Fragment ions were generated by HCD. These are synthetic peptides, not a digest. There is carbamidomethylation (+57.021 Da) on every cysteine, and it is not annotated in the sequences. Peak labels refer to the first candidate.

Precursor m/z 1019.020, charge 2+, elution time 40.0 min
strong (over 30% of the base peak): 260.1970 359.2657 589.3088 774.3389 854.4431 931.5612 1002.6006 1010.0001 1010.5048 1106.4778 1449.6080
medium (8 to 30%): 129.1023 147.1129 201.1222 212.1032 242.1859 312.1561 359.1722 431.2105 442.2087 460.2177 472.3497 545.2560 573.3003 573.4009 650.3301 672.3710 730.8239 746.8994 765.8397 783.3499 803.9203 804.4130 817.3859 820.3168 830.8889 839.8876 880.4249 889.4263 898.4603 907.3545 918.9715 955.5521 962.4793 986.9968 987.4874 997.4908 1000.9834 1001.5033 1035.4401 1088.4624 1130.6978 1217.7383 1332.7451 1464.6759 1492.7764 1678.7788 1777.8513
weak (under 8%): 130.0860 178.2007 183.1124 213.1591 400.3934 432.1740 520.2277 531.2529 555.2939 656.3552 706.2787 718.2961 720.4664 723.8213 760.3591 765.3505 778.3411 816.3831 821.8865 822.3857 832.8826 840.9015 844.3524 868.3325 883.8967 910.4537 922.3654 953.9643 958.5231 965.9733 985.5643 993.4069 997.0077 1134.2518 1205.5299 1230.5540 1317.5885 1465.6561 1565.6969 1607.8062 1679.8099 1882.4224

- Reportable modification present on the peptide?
  None.

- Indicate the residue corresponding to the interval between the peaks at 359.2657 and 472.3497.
  Taking the difference yields 113.0840, in agreement with leucine or isoleucine (L/I), residue mass 113.0841.

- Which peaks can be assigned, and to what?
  {"147.1129": "y1 +K", "260.1970": "y2 +L", "359.2657": "y3 +V", "472.3497": "y4 +L", "573.4009": "y5 +T", "720.4664": "y6 +F", "931.5612": "y8 +PN", "1002.6006": "y9 +A", "1130.6978": "y10 +K", "1217.7383": "y11 +S", "1332.7451": "y12 +D", "1492.7764": "y13 +C", "746.8994": "y13^2", "803.9203": "y14^2 +N", "854.4431": "y15^2 +T", "918.9715": "y16^2 +E", "962.4793": "y17^2 +S", "201.1222": "b2 +LS", "431.2105": "b4 +ET", "545.2560": "b5 +N", "820.3168": "b7 +CD", "907.3545": "b8 +S", "1035.4401": "b9 +K", "1106.4778": "b10 +A", "1317.5885": "b12 +PN", "1565.6969": "b14 +FT", "783.3499": "b14^2", "1678.7788": "b15 +L", "839.8876": "b15^2", "1777.8513": "b16 +V", "889.4263": "b16^2", "129.1023": "y1-H2O", "130.0860": "y1-NH3", "242.1859": "y2-H2O", "985.5643": "y9-NH3", "910.4537": "y16-NH3^2", "953.9643": "y17-NH3^2", "183.1124": "b2-H2O", "312.1561": "b3-H2O", "1088.4624": "b10-H2O", "723.8213": "b13-H2O^2", "774.3389": "b14-H2O^2", "830.8889": "b15-H2O^2", "880.4249": "b16-H2O^2", "1010.0001": "precursor-H2O^2", "1010.5048": "precursor-NH3^2", "212.1032": "internal PN", "213.1591": "internal LV", "359.1722": "internal PNF", "432.1740": "internal SETN", "460.2177": "internal PNFT", "573.3003": "internal PNFTL", "672.3710": "internal PNFTLV"}

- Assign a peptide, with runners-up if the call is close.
  LSETNCDSKAPNFTLVLK
Confidence: confident, 99%

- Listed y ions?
  y1, y2, y3, y4, y5, y6, y8, y9, y10, y11, y12, y13, y14, y15, y16 and y17.

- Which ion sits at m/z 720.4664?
  m/z 720.4664 corresponds to y6, i.e. the last 6 residues (FTLVLK), charge 1+.

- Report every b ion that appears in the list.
  b2, b4, b5, b7, b8, b9, b10, b12, b14, b15 and b16.